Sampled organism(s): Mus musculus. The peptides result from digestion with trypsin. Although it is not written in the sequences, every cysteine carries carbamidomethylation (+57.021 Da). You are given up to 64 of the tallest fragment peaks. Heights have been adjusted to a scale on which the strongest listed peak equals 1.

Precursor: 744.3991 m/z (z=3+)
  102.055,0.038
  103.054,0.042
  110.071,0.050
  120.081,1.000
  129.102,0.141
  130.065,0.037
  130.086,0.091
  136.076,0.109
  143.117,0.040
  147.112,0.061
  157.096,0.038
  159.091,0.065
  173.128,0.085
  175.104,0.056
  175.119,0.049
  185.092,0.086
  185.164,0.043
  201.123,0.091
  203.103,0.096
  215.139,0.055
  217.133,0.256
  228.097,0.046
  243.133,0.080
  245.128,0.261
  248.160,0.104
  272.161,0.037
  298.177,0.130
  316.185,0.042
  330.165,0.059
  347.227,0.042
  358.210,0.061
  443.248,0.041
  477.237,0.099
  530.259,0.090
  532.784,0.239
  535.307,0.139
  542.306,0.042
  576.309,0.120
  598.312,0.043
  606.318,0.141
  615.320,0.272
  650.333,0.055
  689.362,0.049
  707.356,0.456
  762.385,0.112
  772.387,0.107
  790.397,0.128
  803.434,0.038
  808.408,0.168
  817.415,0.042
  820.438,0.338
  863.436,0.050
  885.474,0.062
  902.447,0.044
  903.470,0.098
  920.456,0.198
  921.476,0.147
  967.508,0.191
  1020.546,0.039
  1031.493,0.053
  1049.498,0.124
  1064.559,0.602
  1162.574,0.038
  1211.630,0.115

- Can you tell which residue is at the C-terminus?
  K, lysine.

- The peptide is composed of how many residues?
  20 residues.

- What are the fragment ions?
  {"147.112": "y1 +K", "248.160": "y2 +T", "347.227": "y3 +V", "535.307": "y5 +ST", "650.333": "y6 +D", "707.356": "y7 +G", "820.438": "y8 +L", "967.508": "y9 +F", "1064.559": "y10 +P", "532.784": "y10²⁺", "1211.630": "y11 +F", "606.318": "y11²⁺", "203.103": "b2 +TT", "316.185": "b3 +L", "808.408": "b7", "129.102": "y1-H2O", "130.086": "y1-NH3", "185.092": "b2-H2O", "298.177": "b3-H2O", "790.397": "b7-H2O", "903.470": "b8-H2O", "173.128": "internal-SL-CO", "201.123": "internal-SL", "215.139": "internal-TL", "217.133": "internal-FP-CO", "243.133": "internal-LE", "245.128": "internal-FP", "330.165": "internal-SLE", "358.210": "internal-PFL", "443.248": "internal-SLEI", "530.259": "internal-PFLGD", "102.055": "E immonium", "120.081": "F immonium", "136.076": "Y immonium"}

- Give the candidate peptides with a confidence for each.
  TTLYSLEIVFPFLGDSTVTK
Probability: 0.99

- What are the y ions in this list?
  y1, y2, y3, y5, y6, y7, y8, y9, y10 and y11.